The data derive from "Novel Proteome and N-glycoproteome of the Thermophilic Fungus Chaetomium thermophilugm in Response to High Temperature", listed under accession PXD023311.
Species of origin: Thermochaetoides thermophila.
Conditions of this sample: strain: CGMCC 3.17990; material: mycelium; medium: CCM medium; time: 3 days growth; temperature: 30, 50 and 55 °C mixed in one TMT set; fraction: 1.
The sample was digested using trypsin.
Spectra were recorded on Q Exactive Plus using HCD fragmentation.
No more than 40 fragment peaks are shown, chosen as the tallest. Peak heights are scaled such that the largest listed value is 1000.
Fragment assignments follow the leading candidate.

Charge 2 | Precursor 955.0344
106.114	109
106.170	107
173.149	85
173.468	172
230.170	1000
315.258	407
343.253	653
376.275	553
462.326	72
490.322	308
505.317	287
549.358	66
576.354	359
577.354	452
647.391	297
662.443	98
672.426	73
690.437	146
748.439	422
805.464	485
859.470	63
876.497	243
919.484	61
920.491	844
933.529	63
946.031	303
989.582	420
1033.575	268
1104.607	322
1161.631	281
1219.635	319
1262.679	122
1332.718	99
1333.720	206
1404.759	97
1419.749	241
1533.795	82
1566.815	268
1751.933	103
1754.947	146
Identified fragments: 230.170 (intact tag), 920.491 (b6), 343.253 (b1), 376.275 (y1), 805.464 (b5), 577.354 (b3), 748.439 (y5), 989.582 (y7), 315.258 (a1), 576.354 (y3), 1104.607 (y8), 1219.635 (y9), 490.322 (b2), 946.031 (precursor-H2O 2+), 647.391 (y4), 505.317 (y2), 1161.631 (b8), 1566.815 (y12), 1033.575 (b7), 876.497 (y6), 1419.749 (y11), 1333.720 (b10), 690.437 (b4), 1262.679 (b9), 1332.718 (y10), 662.443 (a4), 1404.759 (b11), 1533.795 (b12), 672.426 (b4-H2O), 462.326 (a2), 549.358 (a3), 859.470 (y6-NH3)
Call: [TMT6plex]-IFSIDDLQTAAEK[TMT6plex] (0.99)
Calculated mass: 1908.0610 Da; Matched intensity: 92%; Bonds covered: 12 of 12; Protein's organism: Chaetomium thermophilum; Neutral mass: 1908.054 Da